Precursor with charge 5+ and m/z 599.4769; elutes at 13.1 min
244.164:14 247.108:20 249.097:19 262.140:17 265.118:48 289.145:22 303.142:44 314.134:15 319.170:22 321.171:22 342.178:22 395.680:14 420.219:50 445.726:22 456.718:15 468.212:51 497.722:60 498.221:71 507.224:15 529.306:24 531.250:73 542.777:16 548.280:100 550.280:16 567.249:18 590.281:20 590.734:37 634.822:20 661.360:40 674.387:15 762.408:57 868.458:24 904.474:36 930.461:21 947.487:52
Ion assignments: 319.170: y3; 420.219: y4; 548.280: y5; 661.360: y6; 762.408: y7; 947.487: y9; 542.777: y10^2; 634.822: y12^2; 303.142: b5^2; 395.680: b7^2; 531.250: y5-17; 930.461: y9-17; 249.097: b2-17
Top candidate: HQTTHGQTGDTTEHGHPSHGQTIQTGSR
How sure: high, 90%
Modified residues: none | Formula: C120H185N45O46 | Calculated mass: 2992.3520 Da | Error: -1.3 ppm | Bonds covered: 10 of 27 | From protein: Filaggrin-2 (FLG2, Q5D862) | Residues: 1919-1946

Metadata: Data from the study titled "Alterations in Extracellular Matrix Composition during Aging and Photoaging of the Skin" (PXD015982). Species: Homo sapiens. Recorded for this sample: material: skin, inner arm (sun-protected). Proteins were cut into peptides with trypsin. The mass spectrometer was LTQ Orbitrap Velos.